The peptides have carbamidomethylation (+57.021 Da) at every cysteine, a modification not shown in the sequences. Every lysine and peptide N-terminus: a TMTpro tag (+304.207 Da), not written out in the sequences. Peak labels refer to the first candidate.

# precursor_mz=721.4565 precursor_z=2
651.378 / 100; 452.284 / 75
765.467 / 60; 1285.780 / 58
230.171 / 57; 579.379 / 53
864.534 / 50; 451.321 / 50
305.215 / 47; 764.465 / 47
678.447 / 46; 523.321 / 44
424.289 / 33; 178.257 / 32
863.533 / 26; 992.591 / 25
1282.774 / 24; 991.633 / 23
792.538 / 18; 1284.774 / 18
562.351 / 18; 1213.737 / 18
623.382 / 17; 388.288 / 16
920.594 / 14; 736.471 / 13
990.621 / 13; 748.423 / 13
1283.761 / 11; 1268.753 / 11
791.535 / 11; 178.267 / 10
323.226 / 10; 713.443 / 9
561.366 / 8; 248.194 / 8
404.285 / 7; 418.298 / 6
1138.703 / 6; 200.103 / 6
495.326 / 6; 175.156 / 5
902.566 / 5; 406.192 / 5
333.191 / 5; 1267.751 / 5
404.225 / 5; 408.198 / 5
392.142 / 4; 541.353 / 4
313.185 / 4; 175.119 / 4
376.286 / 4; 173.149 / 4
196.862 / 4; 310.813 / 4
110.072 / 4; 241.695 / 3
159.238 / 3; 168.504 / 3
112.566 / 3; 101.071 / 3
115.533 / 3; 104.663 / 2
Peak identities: 101.07 -> immonium Q, 200.10 -> int(AQ), 305.22 -> whole tag, 313.19 -> int(AQI), 424.29 -> a(1), 451.32 -> y(1), 452.28 -> b(1), 495.33 -> a(2), 523.32 -> b(2), 561.37 -> y(2)-H2O, 562.35 -> y(2)-NH3, 579.38 -> y(2), 623.38 -> a(3), 651.38 -> b(3), 678.45 -> y(3), 736.47 -> a(4), 764.47 -> b(4), 791.54 -> y(4), 863.53 -> b(5), 902.57 -> y(5)-NH3, 990.62 -> y(6)
Possible peptides:
1. FAQIVQK | 99%
Molecular formula: C55[13C]14H114N12[15N]4O16
Monoisotopic mass: 1440.8950 Da
Precursor error: +2.4 ppm
Intensity explained: 52%
Species: Mus musculus
Precursor neutral mass: 1440.898 Da
Order not fixed by the main ion series: none

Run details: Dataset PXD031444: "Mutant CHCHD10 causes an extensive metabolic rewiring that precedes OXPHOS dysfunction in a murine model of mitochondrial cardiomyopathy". The biological material was derived from Mus musculus. The digesting enzyme was trypsin. MS/MS on Orbitrap Fusion Lumos, fragmentation by HCD.